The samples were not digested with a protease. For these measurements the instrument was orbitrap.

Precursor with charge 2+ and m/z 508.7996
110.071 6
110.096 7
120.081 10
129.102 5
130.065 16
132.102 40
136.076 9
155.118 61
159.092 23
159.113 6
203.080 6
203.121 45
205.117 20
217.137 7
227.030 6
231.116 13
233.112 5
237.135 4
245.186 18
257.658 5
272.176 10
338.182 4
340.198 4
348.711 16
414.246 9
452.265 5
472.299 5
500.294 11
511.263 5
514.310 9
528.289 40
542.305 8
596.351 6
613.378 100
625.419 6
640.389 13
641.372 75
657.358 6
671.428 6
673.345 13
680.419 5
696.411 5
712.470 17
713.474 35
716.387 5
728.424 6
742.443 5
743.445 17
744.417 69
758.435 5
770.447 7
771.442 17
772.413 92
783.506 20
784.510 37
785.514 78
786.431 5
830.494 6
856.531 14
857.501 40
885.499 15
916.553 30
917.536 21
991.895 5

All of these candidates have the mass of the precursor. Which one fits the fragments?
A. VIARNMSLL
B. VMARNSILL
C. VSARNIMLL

Final answer: C, VSARNIMLL.

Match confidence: 0.99
Fragment annotation:
132.102: y1
159.113: a2
245.186: y2
414.246: b4
500.294: a5
511.263: b5-NH3
528.289: b5
613.378: a6
641.372: b6
744.417: a7
772.413: b7
830.494: y7
857.501: a8
885.499: b8